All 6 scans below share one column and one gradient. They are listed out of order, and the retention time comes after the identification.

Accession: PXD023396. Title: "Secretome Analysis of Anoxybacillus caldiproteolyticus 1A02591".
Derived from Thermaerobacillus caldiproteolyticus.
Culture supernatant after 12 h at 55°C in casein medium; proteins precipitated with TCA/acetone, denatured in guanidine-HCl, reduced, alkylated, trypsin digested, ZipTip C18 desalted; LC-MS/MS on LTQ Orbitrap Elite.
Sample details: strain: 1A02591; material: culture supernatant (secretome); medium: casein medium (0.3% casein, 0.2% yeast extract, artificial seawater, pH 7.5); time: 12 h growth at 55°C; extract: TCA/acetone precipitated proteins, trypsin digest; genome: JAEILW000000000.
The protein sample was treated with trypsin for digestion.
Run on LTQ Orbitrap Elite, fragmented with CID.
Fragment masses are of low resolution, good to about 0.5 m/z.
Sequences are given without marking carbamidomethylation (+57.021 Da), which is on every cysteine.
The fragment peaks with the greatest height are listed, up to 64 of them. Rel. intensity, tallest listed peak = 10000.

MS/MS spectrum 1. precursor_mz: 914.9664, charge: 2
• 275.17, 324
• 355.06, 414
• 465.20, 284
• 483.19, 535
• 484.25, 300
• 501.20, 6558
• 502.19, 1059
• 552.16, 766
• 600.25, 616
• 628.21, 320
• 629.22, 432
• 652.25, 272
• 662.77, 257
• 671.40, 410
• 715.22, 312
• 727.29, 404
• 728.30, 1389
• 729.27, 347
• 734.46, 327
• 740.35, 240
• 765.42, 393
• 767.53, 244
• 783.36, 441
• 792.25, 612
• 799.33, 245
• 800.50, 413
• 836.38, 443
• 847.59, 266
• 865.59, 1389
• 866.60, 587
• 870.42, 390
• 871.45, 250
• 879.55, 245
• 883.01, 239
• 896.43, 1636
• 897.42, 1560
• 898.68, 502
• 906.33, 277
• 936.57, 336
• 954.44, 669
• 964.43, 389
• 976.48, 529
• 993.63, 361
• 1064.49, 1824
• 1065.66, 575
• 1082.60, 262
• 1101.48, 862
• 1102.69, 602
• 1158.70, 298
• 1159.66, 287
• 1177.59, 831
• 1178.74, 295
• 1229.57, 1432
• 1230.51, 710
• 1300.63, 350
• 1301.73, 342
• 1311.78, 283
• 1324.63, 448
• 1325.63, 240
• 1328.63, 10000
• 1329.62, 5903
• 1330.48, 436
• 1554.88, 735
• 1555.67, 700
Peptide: FVEEFLAQHGAVPEQK
Conf.: near certain, 99%
Fragment matches: 275.17 (y2), 483.19 (y4-H2O), 501.20 (y4), 502.19 (y4 M+1), 600.25 (y5), 652.25 (b5), 662.77 (y12^2), 671.40 (y6), 727.29 (y13^2), 728.30 (y7), 729.27 (y7 M+1), 765.42 (b6), 836.38 (b7), 865.59 (y8), 866.60 (y8 M+1), 964.43 (b8), 976.48 (y9-NH3), 1064.49 (y10), 1065.66 (y10 M+1), 1101.48 (b9), 1177.59 (y11), 1178.74 (y11 M+1), 1229.57 (b11), 1230.51 (b11 M+1), 1300.63 (a12), 1324.63 (y12), 1325.63 (y12 M+1), 1328.63 (b12), 1329.62 (b12 M+1)
RT: 75.9 min

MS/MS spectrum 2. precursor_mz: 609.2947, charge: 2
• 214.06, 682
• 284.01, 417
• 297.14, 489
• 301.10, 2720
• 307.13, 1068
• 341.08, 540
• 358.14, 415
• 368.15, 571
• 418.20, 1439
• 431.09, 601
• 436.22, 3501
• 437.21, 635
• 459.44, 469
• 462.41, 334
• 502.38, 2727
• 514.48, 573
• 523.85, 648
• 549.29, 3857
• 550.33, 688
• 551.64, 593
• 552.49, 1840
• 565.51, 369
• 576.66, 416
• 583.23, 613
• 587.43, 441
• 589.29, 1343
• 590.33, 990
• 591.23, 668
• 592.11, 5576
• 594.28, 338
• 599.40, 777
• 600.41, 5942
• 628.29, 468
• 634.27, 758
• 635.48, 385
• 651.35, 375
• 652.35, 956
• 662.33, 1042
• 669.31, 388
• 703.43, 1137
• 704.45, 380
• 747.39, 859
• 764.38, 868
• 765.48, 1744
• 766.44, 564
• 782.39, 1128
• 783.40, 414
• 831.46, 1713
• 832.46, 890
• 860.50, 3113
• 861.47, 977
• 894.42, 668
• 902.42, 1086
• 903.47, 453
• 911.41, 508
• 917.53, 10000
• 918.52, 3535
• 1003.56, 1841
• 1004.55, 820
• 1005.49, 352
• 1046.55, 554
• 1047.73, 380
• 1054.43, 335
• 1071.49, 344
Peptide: NGEGPTLIECK
Conf.: near certain, 99%
Fragment matches: 284.01 (b3-NH3), 301.10 (b3), 307.13 (y2), 341.08 (b4-NH3), 358.14 (b4), 418.20 (y3-H2O), 436.22 (y3), 459.44 (y8^2), 523.85 (y9^2), 549.29 (y4), 550.33 (y4 M+1), 552.49 (y10^2), 600.41 (precursor-H2O^2), 651.35 (b7-H2O), 652.35 (b7-NH3), 662.33 (y5), 669.31 (b7), 764.38 (b8-H2O), 765.48 (b8-NH3), 766.44 (b8-NH3 M+1), 782.39 (b8), 783.40 (b8 M+1), 860.50 (y7), 861.47 (y7 M+1), 894.42 (b9-NH3), 911.41 (b9), 917.53 (y8), 918.52 (y8 M+1), 1046.55 (y9), 1047.73 (y9 M+1), 1054.43 (b10-NH3), 1071.49 (b10)
RT: 47.6 min

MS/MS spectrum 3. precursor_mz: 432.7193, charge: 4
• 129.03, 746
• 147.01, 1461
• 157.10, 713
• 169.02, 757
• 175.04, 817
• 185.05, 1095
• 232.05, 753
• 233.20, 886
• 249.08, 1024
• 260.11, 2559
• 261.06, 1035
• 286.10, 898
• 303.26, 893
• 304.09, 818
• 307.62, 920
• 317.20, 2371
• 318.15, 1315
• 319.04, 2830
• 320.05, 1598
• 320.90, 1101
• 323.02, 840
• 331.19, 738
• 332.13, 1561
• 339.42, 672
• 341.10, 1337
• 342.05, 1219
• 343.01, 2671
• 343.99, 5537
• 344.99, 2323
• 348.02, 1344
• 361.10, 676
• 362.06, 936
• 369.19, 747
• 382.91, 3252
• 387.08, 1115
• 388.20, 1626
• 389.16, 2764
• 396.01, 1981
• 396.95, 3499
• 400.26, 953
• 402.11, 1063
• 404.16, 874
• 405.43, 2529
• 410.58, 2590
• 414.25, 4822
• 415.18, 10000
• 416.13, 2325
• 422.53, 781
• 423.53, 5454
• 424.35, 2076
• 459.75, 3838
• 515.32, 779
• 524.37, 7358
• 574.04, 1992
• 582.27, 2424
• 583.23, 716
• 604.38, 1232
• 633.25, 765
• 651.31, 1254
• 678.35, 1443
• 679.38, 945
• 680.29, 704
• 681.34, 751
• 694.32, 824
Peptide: EHTTIVEGAGDSDRIK
Conf.: near certain, 98%
Fragment matches: 129.03 (y1-H2O), 147.01 (y1), 249.08 (b2-H2O), 260.11 (y2), 341.10 (b6^2), 382.91 (y11^3), 459.75 (y9^2), 515.32 (y10-H2O^2), 524.37 (y10^2), 574.04 (y11^2), 582.27 (b5), 583.23 (b5 M+1), 681.34 (b6)
RT: 31.7 min

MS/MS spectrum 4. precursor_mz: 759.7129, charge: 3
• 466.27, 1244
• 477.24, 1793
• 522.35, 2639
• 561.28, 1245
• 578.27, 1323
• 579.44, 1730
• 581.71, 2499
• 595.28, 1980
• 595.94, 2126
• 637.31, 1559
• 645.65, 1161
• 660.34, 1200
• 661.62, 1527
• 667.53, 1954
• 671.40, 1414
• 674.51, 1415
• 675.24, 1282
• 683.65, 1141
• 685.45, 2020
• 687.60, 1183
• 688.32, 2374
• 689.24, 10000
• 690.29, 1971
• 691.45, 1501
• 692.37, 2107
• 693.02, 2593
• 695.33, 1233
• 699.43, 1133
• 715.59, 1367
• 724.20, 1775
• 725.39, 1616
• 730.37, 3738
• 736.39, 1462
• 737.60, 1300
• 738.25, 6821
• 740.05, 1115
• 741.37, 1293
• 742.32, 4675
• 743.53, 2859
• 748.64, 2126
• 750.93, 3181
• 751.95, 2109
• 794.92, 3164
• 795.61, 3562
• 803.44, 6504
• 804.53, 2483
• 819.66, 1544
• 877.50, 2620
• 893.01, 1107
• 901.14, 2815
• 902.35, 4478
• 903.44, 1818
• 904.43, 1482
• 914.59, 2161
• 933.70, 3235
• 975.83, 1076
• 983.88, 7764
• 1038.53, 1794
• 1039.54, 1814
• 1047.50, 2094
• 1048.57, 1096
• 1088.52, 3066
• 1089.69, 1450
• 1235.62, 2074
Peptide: ALQVLDHHQFWVNPDCGLK
Conf.: near certain, 99%
Fragment matches: 477.24 (y4), 688.32 (b11^2), 689.24 (y6), 690.29 (y6 M+1), 738.25 (b12^2), 750.93 (y12^2), 794.92 (b13^2), 803.44 (y7), 804.53 (y7 M+1), 819.66 (y13^2), 901.14 (b15^2), 902.35 (y8), 903.44 (y8 M+1), 914.59 (b8), 933.70 (y15^2), 1088.52 (y9), 1089.69 (y9 M+1), 1235.62 (y10)
RT: 82.2 min

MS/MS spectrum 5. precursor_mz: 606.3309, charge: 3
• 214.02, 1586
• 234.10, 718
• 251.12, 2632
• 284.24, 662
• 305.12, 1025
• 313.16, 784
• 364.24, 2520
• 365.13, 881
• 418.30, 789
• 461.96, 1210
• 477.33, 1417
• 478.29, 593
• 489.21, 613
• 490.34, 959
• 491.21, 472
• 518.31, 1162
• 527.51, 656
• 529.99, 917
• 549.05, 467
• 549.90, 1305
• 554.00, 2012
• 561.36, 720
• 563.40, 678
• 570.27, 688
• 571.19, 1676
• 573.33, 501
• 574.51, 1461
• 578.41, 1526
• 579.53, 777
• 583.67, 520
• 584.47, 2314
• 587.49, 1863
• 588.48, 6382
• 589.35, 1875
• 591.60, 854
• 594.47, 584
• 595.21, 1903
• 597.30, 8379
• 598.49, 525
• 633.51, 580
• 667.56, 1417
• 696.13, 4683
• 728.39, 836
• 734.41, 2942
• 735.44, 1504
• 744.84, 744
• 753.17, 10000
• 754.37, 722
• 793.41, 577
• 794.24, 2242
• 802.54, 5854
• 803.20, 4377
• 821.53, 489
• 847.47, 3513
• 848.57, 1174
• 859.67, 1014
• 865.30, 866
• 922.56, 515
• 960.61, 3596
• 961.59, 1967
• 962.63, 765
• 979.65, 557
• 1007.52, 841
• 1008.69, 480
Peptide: VNVNGGAVALGHPIGASGAR
Conf.: near certain, 99%
Fragment matches: 214.02 (b2), 313.16 (b3), 461.96 (y10^2), 518.31 (y6 or y11^2), 554.00 (y12^2), 667.56 (y15^2), 696.13 (y16^2), 728.39 (y8), 753.17 (y17^2), 802.54 (y18^2), 847.47 (y9-H2O), 848.57 (y9-H2O M+1), 859.67 (y19^2), 865.30 (y9), 922.56 (y10)
RT: 56.9 min

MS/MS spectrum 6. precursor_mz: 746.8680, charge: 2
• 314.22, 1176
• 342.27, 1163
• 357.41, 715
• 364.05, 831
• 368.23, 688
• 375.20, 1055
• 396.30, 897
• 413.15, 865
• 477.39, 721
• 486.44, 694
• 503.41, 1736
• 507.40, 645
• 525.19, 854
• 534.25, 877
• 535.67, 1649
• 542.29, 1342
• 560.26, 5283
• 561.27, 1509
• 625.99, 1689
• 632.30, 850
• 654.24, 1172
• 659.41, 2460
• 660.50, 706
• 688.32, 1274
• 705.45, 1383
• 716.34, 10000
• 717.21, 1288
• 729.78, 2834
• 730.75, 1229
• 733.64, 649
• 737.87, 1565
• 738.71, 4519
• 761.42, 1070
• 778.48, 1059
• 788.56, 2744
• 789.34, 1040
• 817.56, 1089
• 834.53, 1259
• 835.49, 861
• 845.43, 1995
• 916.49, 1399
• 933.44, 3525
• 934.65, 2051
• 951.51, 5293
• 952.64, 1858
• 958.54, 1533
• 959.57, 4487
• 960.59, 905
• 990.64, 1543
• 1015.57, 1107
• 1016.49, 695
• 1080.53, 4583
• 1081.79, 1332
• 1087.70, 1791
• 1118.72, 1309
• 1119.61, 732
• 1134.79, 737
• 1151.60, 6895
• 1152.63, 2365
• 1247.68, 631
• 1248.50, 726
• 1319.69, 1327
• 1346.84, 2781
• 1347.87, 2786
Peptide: GANVAEYEVGQEVK
Conf.: near certain, 99%
Fragment matches: 314.22 (a4), 342.27 (b4), 357.41 (y3-H2O), 375.20 (y3), 396.30 (b5-NH3), 413.15 (b5), 486.44 (y4-NH3), 503.41 (y4), 525.19 (b6-NH3), 542.29 (b6), 560.26 (y5), 561.27 (y5 M+1), 625.99 (y11^2), 659.41 (y6), 660.50 (y6 M+1), 688.32 (b7-NH3), 705.45 (b7), 737.87 (precursor-H2O^2), 738.71 (precursor-NH3^2), 788.56 (y7), 834.53 (b8), 835.49 (b8 M+1), 916.49 (b9-NH3), 933.44 (b9), 951.51 (y8), 952.64 (y8 M+1), 990.64 (b10), 1080.53 (y9), 1118.72 (b11), 1119.61 (b11 M+1), 1151.60 (y10), 1152.63 (y10 M+1), 1247.68 (b12), 1346.84 (b13 or y12-H2O)
RT: 54.7 min